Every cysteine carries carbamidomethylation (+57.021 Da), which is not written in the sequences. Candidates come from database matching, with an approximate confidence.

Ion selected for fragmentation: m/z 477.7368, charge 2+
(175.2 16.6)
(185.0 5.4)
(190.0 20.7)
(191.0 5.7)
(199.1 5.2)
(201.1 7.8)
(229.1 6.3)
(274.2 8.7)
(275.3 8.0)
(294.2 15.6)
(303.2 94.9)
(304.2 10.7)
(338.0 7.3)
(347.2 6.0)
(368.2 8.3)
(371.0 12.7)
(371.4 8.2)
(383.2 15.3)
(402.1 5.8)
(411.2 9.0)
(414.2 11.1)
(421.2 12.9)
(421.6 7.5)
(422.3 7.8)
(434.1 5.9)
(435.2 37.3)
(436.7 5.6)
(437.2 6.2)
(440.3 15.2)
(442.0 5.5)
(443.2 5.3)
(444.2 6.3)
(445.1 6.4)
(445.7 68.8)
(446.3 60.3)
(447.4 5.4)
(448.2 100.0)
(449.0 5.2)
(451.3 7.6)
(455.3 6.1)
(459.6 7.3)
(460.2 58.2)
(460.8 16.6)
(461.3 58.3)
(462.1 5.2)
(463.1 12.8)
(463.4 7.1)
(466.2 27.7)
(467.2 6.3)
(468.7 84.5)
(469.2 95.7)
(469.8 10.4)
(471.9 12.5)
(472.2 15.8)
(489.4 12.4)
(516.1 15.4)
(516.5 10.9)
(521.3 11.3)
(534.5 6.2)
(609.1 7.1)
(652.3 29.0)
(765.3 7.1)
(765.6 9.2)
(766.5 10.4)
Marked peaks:
y1 +R	175.2
y4 +ADK	489.4
y6 +LY	765.6
y6++	383.2
b1 +(+42.01)-M(+15.99)	190.0
b3 +LY	466.2
y4-NH3	472.2
b3-H2O	448.2
y2 or b2	303.2
b5 or y5	652.3
precursor-H2O++	469.2
b3 13C	467.2
Top hit: (+42.01)-M(+15.99)LYADKR 95%
Chemical formula: C41H67N11O13S; Error: -5.2 ppm; Protein: Uncharacterized protein (AB1Y20_016057, A0AB34K0A1); Residues: 1-7; Measured neutral mass: 953.459 Da; Residues whose order the peaks leave open: L2-Y3, A4-K6

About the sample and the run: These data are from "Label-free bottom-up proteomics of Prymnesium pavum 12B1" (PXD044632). The sample was sourced from Prymnesium parvum. Bottom-up label-free proteomics of the haptophyte alga Prymnesium parvum strain 12B1, aimed at finding tryptic peptides that confirm expression of the putative giant PKZILLA polyketide synthase proteins. One cell pellet was digested and injected three times as technical replicates. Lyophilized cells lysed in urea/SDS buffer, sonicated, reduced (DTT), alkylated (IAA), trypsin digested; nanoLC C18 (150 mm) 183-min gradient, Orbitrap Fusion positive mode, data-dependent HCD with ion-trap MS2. Sample conditions: strain: 12B1; material: lyophilized cell pellet; extract: tryptic peptides (urea/SDS lysate). The sample was digested using trypsin. Which instrument and fragmentation? Orbitrap Fusion and CID. Fragment m/z values are accurate only to about 0.5.